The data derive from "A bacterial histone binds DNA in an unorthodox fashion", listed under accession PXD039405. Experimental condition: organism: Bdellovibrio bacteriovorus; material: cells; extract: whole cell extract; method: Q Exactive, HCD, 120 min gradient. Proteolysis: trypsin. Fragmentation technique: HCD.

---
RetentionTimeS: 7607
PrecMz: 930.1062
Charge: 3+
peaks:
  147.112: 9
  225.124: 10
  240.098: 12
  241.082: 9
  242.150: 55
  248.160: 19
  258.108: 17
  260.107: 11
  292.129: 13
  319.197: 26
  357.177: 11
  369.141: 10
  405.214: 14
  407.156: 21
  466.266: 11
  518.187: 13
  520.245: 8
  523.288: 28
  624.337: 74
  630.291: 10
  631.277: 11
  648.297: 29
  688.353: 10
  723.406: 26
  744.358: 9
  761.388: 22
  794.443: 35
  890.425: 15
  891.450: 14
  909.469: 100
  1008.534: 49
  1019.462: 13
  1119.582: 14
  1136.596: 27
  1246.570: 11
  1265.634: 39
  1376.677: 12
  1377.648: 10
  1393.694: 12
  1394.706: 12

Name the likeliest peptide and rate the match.
IQYQDIEEGSTMQEQVDAVTGFATK (0.99)

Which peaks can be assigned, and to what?
147.112 y1, 225.124 b2-NH3, 240.098 internal QE-H2O, 242.150 b2, 248.160 y2, 258.108 internal QE, 260.107 internal MQ, 292.129 internal QY, 319.197 y3, 357.177 internal QDI, 405.214 b3, 407.156 internal YQD, 466.266 y4, 523.288 y5, 624.337 y6, 630.291 b5-H2O, 631.277 b5-NH3, 648.297 b5, 688.353 y13-H2O++, 723.406 y7, 744.358 b6-NH3, 761.388 b6, 794.443 y8, 890.425 b7, 891.450 y9-H2O, 909.469 y9, 1008.534 y10, 1019.462 b8, 1136.596 y11, 1246.570 b11-H2O, 1265.634 y12, 1376.677 y13-NH3, 1393.694 y13, 1394.706 y13 iso1

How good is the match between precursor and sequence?
+2.1 ppm, based on a calculated m/z of 930.1042.

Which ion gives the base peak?
m/z 909.469 corresponds to y9, i.e. the last 9 residues (DAVTGFATK), charge 1+.